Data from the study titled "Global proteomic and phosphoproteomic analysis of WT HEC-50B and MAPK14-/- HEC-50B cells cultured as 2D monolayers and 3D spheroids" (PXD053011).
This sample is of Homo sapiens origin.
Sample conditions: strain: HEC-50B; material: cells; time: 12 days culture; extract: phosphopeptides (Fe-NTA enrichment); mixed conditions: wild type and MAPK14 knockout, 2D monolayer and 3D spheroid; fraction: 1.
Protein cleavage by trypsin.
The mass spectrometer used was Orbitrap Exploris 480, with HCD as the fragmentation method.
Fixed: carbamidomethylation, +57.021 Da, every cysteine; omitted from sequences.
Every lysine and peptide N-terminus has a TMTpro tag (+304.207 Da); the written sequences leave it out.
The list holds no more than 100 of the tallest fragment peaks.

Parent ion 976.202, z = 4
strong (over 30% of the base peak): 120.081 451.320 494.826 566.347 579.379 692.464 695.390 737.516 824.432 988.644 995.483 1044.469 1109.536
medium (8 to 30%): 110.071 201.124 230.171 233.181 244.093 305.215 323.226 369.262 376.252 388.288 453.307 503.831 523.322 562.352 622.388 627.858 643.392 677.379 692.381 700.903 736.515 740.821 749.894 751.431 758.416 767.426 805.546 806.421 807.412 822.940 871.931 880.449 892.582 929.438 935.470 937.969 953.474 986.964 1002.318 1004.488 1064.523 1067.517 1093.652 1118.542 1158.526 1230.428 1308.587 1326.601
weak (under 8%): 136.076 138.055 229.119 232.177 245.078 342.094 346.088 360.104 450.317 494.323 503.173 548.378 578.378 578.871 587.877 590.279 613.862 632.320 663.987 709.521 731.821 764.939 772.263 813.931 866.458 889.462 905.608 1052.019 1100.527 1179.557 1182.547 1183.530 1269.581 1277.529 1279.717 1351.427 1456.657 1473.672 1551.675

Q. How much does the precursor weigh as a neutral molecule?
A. By the relation M = (m/z − 1.00728) × 4, M is 3900.779 Da.

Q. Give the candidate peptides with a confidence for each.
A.
1. KPAT[+79.9663]PAEDDEDDDIDLFGSDNEEEDK 0.99

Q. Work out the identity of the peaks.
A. {"immonium F": 120.081, "int(DI-CO)": 201.124, "int(DI)": 229.119, "int(NE)": 244.093, "int(ED)": 245.078, "cleaved tag": 305.215, "int(EDD-H2O)": 342.094, "int(DDD)": 346.088, "int(EDD)": 360.104, "b1++": 369.262, "y1": 451.320, "b3++": 453.307, "b4-H3PO4++": 494.826, "y2": 566.347, "b6-H3PO4++": 578.871, "b6++": 627.858, "b7-H3PO4++": 643.392, "y3-H2O": 677.379, "b7++": 692.381, "y3": 695.390, "b8-H3PO4++": 700.903, "a1": 709.521, "b1": 737.516, "b8++": 749.894, "b9-H3PO4++": 758.416, "y4-H2O": 806.421, "b9++": 807.412, "b10-H3PO4++": 822.940, "y4": 824.432, "b10++": 871.931, "b11-H3PO4++": 880.449, "b3": 905.608, "b11++": 929.438, "y5-H2O": 935.470, "b12-H3PO4++": 937.969, "y5": 953.474, "b12++": 986.964, "b4-H3PO4": 988.644, "b13-H3PO4++": 995.483, "b13++": 1044.469, "b14-H3PO4++": 1052.019, "y6": 1067.517, "b15-H3PO4++": 1109.536, "b15++": 1158.526, "y7": 1182.547, "y8": 1269.581, "y9-H2O": 1308.587, "y9": 1326.601, "y10": 1473.672}

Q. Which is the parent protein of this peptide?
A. Elongation factor 1-delta (EEF1D, P29692), residues 144 to 169.

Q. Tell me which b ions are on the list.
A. b1, b3, b6, b7, b8, b9, b10, b11, b12, b13 and b15.

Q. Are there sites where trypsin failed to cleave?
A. It has none.

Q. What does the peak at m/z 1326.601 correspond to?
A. m/z 1326.601 is y9: the last 9 residues (GSDNEEEDK), charge 1+.